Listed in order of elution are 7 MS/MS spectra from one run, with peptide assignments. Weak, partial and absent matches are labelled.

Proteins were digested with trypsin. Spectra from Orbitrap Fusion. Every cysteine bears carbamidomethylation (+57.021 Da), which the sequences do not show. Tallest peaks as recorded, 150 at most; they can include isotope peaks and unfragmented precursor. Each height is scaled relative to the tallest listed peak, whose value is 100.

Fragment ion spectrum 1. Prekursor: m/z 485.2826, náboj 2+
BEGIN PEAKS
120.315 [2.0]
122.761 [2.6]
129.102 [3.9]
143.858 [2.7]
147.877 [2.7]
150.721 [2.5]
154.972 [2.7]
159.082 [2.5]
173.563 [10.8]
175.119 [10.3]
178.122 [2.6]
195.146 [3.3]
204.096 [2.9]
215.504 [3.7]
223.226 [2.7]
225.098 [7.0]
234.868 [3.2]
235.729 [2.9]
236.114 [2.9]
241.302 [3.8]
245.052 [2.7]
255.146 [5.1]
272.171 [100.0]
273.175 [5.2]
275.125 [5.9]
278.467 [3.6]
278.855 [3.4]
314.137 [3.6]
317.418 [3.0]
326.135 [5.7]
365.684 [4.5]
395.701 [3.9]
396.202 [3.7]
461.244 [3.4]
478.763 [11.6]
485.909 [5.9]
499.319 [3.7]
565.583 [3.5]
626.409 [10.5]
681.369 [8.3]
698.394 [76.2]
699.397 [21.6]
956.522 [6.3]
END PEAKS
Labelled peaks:
y1: 175.119
y2: 272.171
b7: 698.394
y2-NH3: 255.146
b7-NH3: 681.369
y2 13C: 273.175
b7 13C: 699.397
Best candidate: AISAAQRPR
Est. probability: 0.50
Neutral mass: 968.551 Da

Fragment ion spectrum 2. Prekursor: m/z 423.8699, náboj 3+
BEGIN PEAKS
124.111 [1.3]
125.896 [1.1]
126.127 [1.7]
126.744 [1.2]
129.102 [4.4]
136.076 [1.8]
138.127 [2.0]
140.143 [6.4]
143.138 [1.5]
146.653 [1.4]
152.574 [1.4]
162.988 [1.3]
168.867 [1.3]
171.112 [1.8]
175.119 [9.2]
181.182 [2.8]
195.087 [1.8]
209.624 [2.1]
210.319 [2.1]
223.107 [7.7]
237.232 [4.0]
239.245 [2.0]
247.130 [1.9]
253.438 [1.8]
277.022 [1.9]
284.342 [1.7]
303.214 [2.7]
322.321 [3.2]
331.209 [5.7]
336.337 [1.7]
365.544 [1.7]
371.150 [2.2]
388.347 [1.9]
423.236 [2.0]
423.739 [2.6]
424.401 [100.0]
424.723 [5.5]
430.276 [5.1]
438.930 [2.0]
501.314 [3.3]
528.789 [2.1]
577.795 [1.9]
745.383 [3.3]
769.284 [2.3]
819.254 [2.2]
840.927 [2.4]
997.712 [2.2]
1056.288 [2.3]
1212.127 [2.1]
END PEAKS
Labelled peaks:
y1: 175.119
y3: 331.209
y4: 430.276
y5: 501.314
y7: 745.383
b6: 769.284
a2: 223.107
Y immonium: 136.076
Best candidate: SYHHDEAVGVR
Est. probability: 0.99
Mass error: -1.5 ppm
Bond coverage: 5 of 10
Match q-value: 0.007
Neutral mass: 1268.588 Da

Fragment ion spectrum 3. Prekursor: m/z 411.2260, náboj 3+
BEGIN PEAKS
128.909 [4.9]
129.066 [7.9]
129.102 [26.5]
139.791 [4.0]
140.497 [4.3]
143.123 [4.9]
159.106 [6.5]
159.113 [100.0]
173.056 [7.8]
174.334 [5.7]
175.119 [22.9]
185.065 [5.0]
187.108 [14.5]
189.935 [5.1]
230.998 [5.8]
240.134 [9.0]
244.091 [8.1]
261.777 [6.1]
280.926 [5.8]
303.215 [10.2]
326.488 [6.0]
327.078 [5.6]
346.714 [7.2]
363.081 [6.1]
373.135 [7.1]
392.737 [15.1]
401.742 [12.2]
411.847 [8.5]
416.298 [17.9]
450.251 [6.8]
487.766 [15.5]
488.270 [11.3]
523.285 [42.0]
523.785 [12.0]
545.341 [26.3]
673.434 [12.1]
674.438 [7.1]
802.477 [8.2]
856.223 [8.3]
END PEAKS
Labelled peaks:
y1: 175.119
y2: 303.215
y3: 416.298
y4: 545.341
y5: 673.434
y6: 802.477
y6²⁺: 401.742
y8²⁺: 487.766
y9²⁺: 523.285
b2: 187.108
y6-H2O²⁺: 392.737
y7-H2O²⁺: 450.251
b3-H2O: 240.134
a2: 159.113
int(AG): 129.066
int(GD): 173.056
int(AGD): 244.091
int(AGDE): 373.135
y8²⁺ 13C: 488.270
y9²⁺ 13C: 523.785
y5 13C: 674.438
Best candidate: SVAGDEKELKR
Est. probability: 0.99
Mass error: -0.5 ppm
Bond coverage: 8 of 10
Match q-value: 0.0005
Neutral mass: 1230.656 Da

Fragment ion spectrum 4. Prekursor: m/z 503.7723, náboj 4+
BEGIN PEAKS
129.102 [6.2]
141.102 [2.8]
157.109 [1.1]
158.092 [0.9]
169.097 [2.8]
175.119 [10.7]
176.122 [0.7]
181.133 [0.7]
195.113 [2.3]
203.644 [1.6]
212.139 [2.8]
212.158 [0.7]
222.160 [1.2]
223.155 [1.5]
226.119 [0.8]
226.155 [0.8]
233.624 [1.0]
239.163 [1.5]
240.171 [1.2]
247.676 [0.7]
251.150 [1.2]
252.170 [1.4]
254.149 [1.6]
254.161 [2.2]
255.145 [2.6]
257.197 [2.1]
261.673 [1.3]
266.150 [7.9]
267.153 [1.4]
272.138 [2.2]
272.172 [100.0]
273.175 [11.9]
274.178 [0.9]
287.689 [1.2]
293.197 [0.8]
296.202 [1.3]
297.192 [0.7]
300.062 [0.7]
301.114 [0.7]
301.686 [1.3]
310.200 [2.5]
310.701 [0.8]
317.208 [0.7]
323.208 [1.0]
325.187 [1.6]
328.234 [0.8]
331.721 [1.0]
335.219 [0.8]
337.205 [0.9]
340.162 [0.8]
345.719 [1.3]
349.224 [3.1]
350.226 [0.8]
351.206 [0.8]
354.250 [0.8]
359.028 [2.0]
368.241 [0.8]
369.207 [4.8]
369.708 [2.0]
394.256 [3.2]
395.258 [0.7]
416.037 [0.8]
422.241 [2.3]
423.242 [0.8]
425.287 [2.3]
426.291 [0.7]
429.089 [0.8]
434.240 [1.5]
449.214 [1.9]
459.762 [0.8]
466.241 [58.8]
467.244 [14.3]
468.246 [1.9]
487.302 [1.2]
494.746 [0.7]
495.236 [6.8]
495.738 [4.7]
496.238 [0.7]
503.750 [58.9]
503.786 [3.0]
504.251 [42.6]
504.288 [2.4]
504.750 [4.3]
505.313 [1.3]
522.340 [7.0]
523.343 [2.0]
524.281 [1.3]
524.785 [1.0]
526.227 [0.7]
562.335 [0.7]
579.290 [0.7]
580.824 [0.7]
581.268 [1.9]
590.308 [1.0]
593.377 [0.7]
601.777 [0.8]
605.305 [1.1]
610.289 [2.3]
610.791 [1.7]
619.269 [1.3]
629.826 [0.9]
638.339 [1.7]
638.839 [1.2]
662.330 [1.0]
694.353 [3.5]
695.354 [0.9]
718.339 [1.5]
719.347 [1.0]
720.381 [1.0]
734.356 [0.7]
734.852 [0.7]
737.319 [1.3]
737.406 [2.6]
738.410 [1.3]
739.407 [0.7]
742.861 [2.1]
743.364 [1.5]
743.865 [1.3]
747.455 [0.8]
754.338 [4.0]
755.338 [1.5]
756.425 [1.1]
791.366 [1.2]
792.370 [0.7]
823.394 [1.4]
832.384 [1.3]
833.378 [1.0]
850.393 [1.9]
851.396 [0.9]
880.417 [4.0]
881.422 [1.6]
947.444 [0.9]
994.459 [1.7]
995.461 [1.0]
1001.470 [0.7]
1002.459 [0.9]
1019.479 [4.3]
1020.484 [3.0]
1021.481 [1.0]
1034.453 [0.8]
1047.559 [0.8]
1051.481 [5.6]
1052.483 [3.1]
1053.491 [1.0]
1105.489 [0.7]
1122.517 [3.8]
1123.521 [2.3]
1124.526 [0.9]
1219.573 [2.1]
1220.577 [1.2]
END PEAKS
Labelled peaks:
y1: 175.119
y2: 272.172
y6: 737.406
y6²⁺: 369.207
b2: 257.197
b2²⁺: 129.102
b3: 354.250
b4²⁺: 226.155
b5: 522.340
b5²⁺: 261.673
b6²⁺: 310.200
b7²⁺: 345.719
b8: 747.455
b10²⁺: 459.762
b11: 1047.559
b11²⁺: 524.281
b12²⁺: 580.824
b13²⁺: 638.339
y1-H2O: 157.109
y1-NH3: 158.092
y2-H2O: 254.161
y2-NH3: 255.145
y6-NH3: 720.381
b2-NH3: 240.171
b6-NH3²⁺: 301.686
b7-NH3²⁺: 337.205
b9-H2O²⁺: 422.241
b13-NH3²⁺: 629.826
int(PA-CO): 141.102
int(PA): 169.097
int(PP): 195.113
int(PAG): 226.119
int(PPA): 266.150
int(NGE): 301.114
int(KPP): 323.208
int(PAGN): 340.162
int(PPAPA): 434.240
int(DPPR): 466.241
int(PAGNGE): 526.227
y1 13C: 176.122
int(PPA) 13C: 267.153
y2 13C: 273.175
y2 13C2: 274.178
b6²⁺ 13C: 310.701
y6²⁺ 13C: 369.708
int(DPPR) 13C: 467.244
int(DPPR) 13C2: 468.246
b5 13C: 523.343
b11²⁺ 13C: 524.785
b13²⁺ 13C: 638.839
y6 13C: 738.410
y6 13C2: 739.407
Best candidate: KKPPAPAGNGELDPPRDPR
Est. probability: 0.90
Mass error: +0.1 ppm
Bond coverage: 13 of 18
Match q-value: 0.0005
Neutral mass: 2011.060 Da

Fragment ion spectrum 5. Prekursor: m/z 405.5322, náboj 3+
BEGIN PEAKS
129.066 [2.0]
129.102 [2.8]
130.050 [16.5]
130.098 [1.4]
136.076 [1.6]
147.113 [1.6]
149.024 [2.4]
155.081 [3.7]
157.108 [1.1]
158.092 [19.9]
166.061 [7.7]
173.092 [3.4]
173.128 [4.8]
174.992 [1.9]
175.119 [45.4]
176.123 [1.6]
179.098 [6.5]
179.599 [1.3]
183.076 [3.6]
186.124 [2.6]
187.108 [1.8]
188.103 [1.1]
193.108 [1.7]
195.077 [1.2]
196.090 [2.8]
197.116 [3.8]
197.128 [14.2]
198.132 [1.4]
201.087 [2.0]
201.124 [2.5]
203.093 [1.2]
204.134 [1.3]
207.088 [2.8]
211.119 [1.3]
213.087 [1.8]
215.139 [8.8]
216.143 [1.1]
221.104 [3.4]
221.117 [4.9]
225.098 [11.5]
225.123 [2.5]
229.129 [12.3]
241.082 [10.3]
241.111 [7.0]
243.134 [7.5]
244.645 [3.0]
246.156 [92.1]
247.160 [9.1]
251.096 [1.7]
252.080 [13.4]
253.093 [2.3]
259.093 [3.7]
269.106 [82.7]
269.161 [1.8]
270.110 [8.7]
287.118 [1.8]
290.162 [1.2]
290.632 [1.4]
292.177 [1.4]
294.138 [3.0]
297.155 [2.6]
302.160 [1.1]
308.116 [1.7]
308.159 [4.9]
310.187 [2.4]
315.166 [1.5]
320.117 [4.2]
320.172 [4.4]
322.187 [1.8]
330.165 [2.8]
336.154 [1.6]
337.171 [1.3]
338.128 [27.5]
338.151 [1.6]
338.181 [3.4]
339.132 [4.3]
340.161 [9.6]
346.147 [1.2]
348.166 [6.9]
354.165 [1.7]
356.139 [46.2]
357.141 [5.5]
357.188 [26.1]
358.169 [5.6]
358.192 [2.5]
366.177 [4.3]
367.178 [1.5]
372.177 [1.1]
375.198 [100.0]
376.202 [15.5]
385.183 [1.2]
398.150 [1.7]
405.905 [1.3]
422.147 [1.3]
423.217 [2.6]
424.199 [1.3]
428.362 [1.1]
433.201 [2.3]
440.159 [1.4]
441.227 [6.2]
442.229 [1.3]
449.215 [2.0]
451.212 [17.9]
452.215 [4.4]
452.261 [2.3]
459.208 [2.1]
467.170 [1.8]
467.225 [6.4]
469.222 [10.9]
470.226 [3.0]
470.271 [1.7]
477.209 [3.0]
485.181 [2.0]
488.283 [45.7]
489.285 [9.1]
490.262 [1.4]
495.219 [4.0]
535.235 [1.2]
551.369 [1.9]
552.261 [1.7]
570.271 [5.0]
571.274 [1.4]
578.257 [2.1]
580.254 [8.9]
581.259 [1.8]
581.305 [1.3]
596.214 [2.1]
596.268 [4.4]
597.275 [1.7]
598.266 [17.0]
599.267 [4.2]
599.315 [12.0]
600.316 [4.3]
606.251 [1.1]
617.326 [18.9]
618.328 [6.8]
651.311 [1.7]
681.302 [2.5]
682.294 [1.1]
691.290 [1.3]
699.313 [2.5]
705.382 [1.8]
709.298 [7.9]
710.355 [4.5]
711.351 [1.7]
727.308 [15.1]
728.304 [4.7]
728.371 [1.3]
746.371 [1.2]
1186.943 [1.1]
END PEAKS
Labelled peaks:
y1: 175.119
y2: 246.156
y3: 375.198
y3²⁺: 188.103
y4: 488.283
y4²⁺: 244.645
y5: 617.326
y6: 746.371
b2: 269.106
b3: 356.139
b4: 469.222
b5: 598.266
b6: 727.308
y1-H2O: 157.108
y1-NH3: 158.092
y2-NH3: 229.129
y3-H2O: 357.188
y3-NH3: 358.169
y3-H2O²⁺: 179.098
y4-H2O: 470.271
y5-H2O: 599.315
b2-H2O: 251.096
b3-H2O: 338.128
b4-H2O: 451.212
b5-H2O: 580.254
b5-H2O²⁺: 290.632
b6-H2O: 709.298
a2: 241.111
a4: 441.227
a5: 570.271
a6: 699.313
int(EA-CO): 173.092
int(SL-CO): 173.128
int(EA-H2O): 183.076
int(EA): 201.087
int(SL): 201.124
int(HS-H2O): 207.088
int(LE-CO): 215.139
int(HS): 225.098
int(LE-H2O): 225.123
int(EE-H2O): 241.082
int(LE): 243.134
int(EE): 259.093
int(HSL-H2O): 320.172
int(SLE): 330.165
int(HSL): 338.181
int(LEE-H2O): 354.165
int(LEE): 372.177
int(SLEE): 459.208
int(HSLE): 467.225
y1 13C: 176.123
y3-H2O²⁺ 13C: 179.599
int(LE-CO) 13C: 216.143
y2 13C: 247.160
b2 13C: 270.110
b3-H2O 13C: 339.132
b3 13C: 357.141
y3-H2O 13C: 358.192
y3 13C: 376.202
a4 13C: 442.229
b4-H2O 13C: 452.215
b4 13C: 470.226
y4 13C: 489.285
a5 13C: 571.274
b5-H2O 13C: 581.259
b5 13C: 599.267
y5-H2O 13C: 600.316
y5 13C: 618.328
Best candidate: MHSLEELEAR
Est. probability: 0.99
Mass error: -1.1 ppm
Bond coverage: 8 of 9
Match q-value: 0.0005
Neutral mass: 1213.575 Da

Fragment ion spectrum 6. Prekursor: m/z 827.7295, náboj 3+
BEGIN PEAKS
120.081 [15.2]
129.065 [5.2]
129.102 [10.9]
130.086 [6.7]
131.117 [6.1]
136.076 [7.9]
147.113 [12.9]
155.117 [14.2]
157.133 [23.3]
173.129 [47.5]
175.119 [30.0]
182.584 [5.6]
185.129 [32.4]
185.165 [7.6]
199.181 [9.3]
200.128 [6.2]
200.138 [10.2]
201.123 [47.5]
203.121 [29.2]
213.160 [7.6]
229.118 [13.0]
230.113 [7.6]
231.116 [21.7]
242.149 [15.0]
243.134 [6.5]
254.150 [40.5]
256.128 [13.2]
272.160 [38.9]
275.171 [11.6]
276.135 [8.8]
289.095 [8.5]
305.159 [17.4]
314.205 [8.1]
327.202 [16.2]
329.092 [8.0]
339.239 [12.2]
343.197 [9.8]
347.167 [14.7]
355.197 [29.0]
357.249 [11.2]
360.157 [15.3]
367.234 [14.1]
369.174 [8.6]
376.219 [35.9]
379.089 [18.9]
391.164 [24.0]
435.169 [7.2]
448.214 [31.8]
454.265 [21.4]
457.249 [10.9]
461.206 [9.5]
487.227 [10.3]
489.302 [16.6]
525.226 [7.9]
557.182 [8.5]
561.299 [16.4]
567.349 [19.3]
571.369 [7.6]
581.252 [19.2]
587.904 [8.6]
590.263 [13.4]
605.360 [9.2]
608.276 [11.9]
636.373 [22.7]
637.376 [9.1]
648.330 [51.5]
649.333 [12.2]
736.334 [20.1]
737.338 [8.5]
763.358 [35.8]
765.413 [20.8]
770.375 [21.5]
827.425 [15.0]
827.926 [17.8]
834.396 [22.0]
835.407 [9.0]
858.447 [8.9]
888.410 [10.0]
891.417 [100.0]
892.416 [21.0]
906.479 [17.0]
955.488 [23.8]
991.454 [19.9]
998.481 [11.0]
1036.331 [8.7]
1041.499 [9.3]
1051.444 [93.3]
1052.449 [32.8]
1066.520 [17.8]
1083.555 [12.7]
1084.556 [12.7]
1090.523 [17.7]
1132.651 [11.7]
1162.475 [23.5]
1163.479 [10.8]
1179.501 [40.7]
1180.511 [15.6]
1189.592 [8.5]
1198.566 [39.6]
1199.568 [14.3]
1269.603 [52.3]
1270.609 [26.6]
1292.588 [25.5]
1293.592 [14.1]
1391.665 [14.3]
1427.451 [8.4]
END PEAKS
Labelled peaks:
y1: 175.119
y3: 347.167
y4: 448.214
y5: 561.299
y6: 648.330
y7: 763.358
y8: 834.396
y9: 891.417
y10: 1051.444
y11: 1179.501
y12: 1292.588
y13: 1391.665
b2: 231.116
b3: 360.157
b4: 461.206
b5: 608.276
b6: 736.334
b9: 991.454
b10: 1090.523
b11: 1189.592
y11-NH3: 1162.475
y11-H2O²⁺: 581.252
a2: 203.121
int(LTG-H2O): 254.150
int(PSA): 256.128
int(LTG): 272.160
int(CGA): 289.095
int(PSAV): 355.197
int(PSAVV): 454.265
int(PSAVVL): 567.349
F immonium: 120.081
y6 13C: 649.333
b6 13C: 737.338
y9 13C: 892.416
y10 13C: 1052.449
y11-NH3 13C: 1163.479
y11 13C: 1180.511
y12 13C: 1293.592
Best candidate: VMETFQPSAVVLQCGADSLTGDR
Est. probability: 0.99
Mass error: -0.4 ppm
Bond coverage: 18 of 22
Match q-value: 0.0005
Neutral mass: 2480.167 Da

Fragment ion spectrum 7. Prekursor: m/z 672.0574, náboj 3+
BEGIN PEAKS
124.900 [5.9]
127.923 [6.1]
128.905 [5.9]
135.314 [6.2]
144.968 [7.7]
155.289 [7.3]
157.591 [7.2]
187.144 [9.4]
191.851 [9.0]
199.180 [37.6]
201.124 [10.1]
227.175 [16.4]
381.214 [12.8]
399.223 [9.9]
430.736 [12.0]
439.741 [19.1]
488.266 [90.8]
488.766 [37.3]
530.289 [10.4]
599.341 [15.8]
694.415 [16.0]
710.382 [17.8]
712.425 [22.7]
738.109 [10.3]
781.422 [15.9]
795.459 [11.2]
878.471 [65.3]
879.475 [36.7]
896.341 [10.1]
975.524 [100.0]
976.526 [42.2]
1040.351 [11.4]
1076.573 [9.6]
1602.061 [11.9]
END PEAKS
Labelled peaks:
y6: 710.382
y7: 781.422
y8: 878.471
y8²⁺: 439.741
y9: 975.524
y9²⁺: 488.266
y10: 1076.573
b2: 227.175
b7: 712.425
y8-H2O²⁺: 430.736
b7-H2O: 694.415
a2: 199.180
int(IS): 201.124
int(ISPT): 399.223
y9²⁺ 13C: 488.766
y8 13C: 879.475
y9 13C: 976.526
Best candidate: IISPTTVLLTPPATALSYR
Est. probability: 0.90
Mass error: -0.3 ppm
Bond coverage: 7 of 18
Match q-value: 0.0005
Neutral mass: 2013.150 Da